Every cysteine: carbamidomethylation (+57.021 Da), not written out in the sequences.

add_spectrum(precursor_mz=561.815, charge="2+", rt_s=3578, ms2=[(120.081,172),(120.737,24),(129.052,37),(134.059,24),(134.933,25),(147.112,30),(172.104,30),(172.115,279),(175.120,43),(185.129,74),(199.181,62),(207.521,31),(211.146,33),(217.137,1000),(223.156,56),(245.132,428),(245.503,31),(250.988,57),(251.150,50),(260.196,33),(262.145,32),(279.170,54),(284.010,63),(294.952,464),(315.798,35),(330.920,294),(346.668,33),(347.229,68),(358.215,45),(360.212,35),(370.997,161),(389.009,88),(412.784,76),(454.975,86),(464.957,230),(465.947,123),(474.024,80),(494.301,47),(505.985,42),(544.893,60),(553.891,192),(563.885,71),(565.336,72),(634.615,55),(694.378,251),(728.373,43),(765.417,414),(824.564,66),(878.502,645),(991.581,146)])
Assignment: MLLAEAFSLK
Confidence: 99%
Formula: C52H87N11O14S | Calculated mass: 1121.6155 Da | Matched intensity: 52% | Cleavages seen: 9 of 9 | Organism: Homo sapiens | Order taken from the database: none
Fragment matches: 217.137 = a2, 878.502 = y8, 245.132 = b2, 765.417 = y7, 694.378 = y6, 120.081 = immonium F, 991.581 = y9, 185.129 = internal LA, 565.336 = y5, 347.229 = y3, 494.301 = y4, 358.215 = b3, 260.196 = y2, 147.112 = y1

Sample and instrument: Sample origin: Homo sapiens. Fragmentation | HCD.